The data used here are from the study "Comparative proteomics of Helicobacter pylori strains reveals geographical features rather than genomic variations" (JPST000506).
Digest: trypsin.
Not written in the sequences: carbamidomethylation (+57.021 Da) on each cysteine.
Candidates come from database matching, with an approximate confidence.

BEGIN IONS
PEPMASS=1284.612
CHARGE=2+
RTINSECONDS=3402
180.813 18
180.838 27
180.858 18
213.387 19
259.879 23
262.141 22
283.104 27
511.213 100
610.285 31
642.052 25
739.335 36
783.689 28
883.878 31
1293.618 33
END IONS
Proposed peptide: (-17.03)-QGNLDVELEFFQTNFEGEIIDK
Certainty: 0.90
Share of listed intensity explained: 57%
Bond coverage: 6 of 21
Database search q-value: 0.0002
Source protein: 3-dehydroquinate dehydratase (aroQ, Q48255)
Organism: Helicobacter pylori
Neutral mass: 2567.209 Da
Ions assigned: 262.141 = y2, 283.104 = b3, 511.213 = b5, 610.285 = b6, 739.335 = b7, 1293.618 = y11